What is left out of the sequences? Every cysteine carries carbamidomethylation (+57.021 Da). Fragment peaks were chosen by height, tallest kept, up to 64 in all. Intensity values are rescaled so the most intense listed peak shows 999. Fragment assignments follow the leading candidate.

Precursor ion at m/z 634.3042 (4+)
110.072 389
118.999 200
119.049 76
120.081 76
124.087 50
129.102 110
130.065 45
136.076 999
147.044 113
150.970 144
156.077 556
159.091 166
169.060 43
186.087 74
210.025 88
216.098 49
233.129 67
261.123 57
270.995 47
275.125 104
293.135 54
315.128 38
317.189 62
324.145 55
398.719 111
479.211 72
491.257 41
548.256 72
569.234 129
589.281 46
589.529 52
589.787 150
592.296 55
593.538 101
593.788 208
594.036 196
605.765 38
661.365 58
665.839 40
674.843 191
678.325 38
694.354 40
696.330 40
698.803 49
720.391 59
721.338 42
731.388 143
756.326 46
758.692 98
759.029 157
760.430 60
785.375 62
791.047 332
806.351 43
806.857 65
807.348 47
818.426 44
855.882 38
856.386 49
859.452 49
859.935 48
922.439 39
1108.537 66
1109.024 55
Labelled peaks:
- 136.076: Imm-Y
- 156.077: y1
- 110.072: Imm-H
- 791.047: y19+++
- 593.788: y19++++ M+1
- 594.036: y19++++ M+2
- 159.091: Imm-W
- 759.029: y18+++ M+1
- 275.125: y2-H2O
- 593.538: y19++++
- 758.692: y18+++
- 479.211: y3
- 548.256: y8++
- 233.129: a2
- 806.857: y12++ M+1
- 720.391: y5
- 261.123: b2
- 324.145: WH internal
- 592.296: y4
- 293.135: y2
- 216.098: TN internal
- 698.803: y10++
- 806.351: y12++
- 605.765: y9++
Putative IDs:
#1 YPIEHGIITNWDDMEKIWHH (confidence 0.99)
Modifications: none | Error: +1.1 ppm | Residues whose order the peaks leave open: I3-I8, T9-N10, D13-E15

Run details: The sample comes from Homo sapiens. Recorded for this sample: strain: HUVEC; material: endothelial cell lysate immunoprecipitate; genotype: p130Cas 15F mutant overexpression; treatment: VEGF; time: 10 min; extract: p130Cas IP; method: nanoLC-MS/MS Q Exactive, label-free DDA. Fragmentation mode: HCD.